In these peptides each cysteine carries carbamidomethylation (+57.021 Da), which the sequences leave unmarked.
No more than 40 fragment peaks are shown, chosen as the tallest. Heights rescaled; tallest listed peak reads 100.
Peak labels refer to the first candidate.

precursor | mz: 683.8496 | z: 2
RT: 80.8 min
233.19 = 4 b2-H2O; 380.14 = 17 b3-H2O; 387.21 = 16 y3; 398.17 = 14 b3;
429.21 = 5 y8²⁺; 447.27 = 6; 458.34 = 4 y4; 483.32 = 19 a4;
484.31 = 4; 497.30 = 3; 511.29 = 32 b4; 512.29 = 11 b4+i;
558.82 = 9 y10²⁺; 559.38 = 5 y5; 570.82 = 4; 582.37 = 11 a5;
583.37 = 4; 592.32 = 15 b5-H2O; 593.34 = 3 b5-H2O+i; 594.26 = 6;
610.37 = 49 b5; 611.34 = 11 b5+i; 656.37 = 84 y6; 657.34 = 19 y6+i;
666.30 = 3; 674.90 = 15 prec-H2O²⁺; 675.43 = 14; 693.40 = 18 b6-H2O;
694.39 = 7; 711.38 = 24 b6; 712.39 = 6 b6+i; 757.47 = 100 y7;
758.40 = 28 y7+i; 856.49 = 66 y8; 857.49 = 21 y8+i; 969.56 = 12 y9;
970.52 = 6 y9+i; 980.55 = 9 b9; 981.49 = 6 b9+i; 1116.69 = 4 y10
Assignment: YSFIVTPTAPDR
P(correct): 0.99
Alternative assignments: nothing close
Elemental formula: C63H95N15O19 | Precursor error: -6.0 ppm | Matched intensity: 93% | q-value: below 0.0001 | From protein: Acetyl-CoA carboxylase (AB1Y20_014521, A0AB34IBJ9) | Position in protein: 649-660 | Species: Prymnesium parvum | Precursor neutral mass: 1365.685 Da

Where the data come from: Organism: Prymnesium parvum. The sample: strain: 12B1; material: lyophilized cell pellet; extract: tryptic peptides (urea/SDS lysate). Digest: trypsin. Note that the data were acquired on Orbitrap Fusion with CID fragmentation. Fragment masses are of low resolution, good to about 0.5 m/z.